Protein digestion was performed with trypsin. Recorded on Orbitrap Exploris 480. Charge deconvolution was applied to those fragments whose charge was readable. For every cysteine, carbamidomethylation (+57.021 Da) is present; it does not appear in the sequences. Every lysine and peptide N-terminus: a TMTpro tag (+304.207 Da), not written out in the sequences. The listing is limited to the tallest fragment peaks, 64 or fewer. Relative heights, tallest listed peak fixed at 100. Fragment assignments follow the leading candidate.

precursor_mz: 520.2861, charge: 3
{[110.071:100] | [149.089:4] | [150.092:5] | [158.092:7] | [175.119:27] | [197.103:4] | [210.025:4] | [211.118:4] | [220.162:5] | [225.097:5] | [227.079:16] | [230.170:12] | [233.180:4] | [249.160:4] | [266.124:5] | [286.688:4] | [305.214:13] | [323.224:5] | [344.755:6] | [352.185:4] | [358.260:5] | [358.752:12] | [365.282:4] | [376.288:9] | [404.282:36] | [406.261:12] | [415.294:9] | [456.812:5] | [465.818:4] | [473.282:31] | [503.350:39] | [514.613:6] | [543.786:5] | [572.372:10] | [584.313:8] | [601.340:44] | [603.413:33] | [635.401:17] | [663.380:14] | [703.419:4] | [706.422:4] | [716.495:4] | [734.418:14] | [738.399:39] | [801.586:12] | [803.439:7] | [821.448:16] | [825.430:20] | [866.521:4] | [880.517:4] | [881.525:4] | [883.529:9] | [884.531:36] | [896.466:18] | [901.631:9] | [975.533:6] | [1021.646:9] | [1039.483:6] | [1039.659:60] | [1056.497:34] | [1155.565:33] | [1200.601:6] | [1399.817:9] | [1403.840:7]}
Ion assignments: y1 +R 175.12, y4 +NLA 473.28, y5 +Q 601.34, y6 +H 738.40, y7 +S 825.43, y8 +A 896.47, y9 +C 1056.50, y10 +V 1155.57, b1 +V 404.28, b2 +V 503.35, b3 +C 663.38, b4 +A 734.42, b5 +S 821.45, b7++ +HQ 543.79, b8 +N 1200.60, y1-NH3 158.09, y5-NH3 584.31, b5-H2O 803.44, a1 376.29, a4 706.42, prec-NH3+++ 514.61, int SH-CO 197.10, int SH 225.10, int HQ 266.12, immonium H 110.07, intact tag 305.21
Peptide candidates: {"VVCASHQNLAR": "99%"}
Mods: only the fixed ones
Chemical formula: C59[13C]7H112N20[15N]2O19S
Calculated mass: 1557.8370 Da
Explained intensity: 60%
Backbone bonds with an ion: 9 of 10
Precursor neutral mass: 1557.836 Da
Stretches of unproven order: L9-A10